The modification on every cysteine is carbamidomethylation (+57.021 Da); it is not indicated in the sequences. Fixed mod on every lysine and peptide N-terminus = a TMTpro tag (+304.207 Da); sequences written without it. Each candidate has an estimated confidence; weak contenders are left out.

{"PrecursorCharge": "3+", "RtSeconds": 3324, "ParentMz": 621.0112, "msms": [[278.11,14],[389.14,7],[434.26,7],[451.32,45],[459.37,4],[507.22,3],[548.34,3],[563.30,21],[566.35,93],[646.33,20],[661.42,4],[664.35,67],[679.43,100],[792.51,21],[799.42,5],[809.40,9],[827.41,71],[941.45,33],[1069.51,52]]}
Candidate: EETYNQLLDK
Confidence in the match: 0.99
Modifications: only the fixed ones
Molecular formula: C70[13C]14H135N15[15N]4O27
Precursor error: -0.4 ppm
Intensity explained: 98%
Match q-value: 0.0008
Protein match: Microtubule-actin cross-linking factor 1, isoforms 6/7 (MACF1, O94854)
Species: Homo sapiens
Labelled peaks:
| m/z | ion |
|---|---|
| 278.11 | internal YN |
| 434.26 | b(1) |
| 451.32 | y(1) |
| 507.22 | internal TYNQ |
| 548.34 | y(2)-H2O |
| 563.30 | b(2) |
| 566.35 | y(2) |
| 646.33 | b(3)-H2O |
| 661.42 | y(3)-H2O |
| 664.35 | b(3) |
| 679.43 | y(3) |
| 792.51 | y(4) |
| 799.42 | a(4) |
| 809.40 | b(4)-H2O |
| 827.41 | b(4) |
| 941.45 | b(5) |
| 1069.51 | b(6) |

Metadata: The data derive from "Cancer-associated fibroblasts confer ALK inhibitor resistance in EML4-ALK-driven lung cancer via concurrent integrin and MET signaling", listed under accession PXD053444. Organism of origin: Homo sapiens. The study asks how cancer-associated fibroblasts make EML4-ALK-driven non-small cell lung cancer cells resistant to ALK kinase inhibitors. Cell-type-specific labelling with amino acid precursors (CTAP) was combined with TMTpro 16-plex expression proteomics to compare cancer cells in monoculture and in coculture with fibroblasts, treated with vehicle (DMSO) or an ALK inhibitor, with 4 replicates each. All runs here are high-pH fractions of one multiplexed pool. Sample details: run type: fraction series; extract: whole proteome (no phospho-enrichment); tmt channels: vehicle (DMSO) or ALK inhibitor (AL1), monoculture or coculture with fibroblasts, 4 replicates each; fraction: 11. Cleaved with trypsin. Instrument: Q Exactive.